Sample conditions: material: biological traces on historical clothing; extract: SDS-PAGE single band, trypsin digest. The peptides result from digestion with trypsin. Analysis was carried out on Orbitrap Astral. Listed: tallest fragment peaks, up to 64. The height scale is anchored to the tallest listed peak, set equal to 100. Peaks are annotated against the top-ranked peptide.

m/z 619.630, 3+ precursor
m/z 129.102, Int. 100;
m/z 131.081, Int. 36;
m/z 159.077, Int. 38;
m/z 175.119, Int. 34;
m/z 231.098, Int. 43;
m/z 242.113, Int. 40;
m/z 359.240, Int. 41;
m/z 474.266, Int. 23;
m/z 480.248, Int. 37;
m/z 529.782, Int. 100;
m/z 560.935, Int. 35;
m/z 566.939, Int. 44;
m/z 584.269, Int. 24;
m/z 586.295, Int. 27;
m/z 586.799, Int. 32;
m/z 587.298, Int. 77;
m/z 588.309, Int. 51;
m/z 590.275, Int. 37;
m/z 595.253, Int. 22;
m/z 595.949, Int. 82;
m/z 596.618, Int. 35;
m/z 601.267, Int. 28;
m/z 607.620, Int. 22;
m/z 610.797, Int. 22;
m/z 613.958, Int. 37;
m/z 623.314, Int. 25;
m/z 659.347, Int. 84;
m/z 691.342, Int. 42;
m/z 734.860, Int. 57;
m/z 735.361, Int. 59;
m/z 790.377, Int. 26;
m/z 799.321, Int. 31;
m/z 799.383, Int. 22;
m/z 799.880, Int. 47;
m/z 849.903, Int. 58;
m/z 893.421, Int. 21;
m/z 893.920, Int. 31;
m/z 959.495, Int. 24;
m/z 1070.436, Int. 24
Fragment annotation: 131.081: a2, 159.077: b2, 175.119: y1, 231.098: TE internal, 242.113: b3-H2O, 359.240: y3, 474.266: y4, 480.248: y9 2+, 529.782: y10 2+, 566.939: y16 3+, 587.298: y11 2+, 588.309: y5, 595.949: y17 3+, 613.958: precursor-NH3 3+, 659.347: y6, 691.342: y13 2+, 734.860: y14 2+, 735.361: y14 2+ M+1, 790.377: y15-H2O 2+, 799.321: b8, 799.383: y15 2+, 849.903: y16 2+, 893.421: y17 2+, 893.920: y17 2+ M+1, 959.495: y9, 1070.436: b11
First choice: ASTESHADVGDKANDALR
Confidence in the match: 99%
Modifications: none
Monoisotopic mass: 1855.8660 Da
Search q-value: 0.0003
Observed mass: 1855.868 Da
Order taken from the database: H6-A7, G10-D11, A16-L17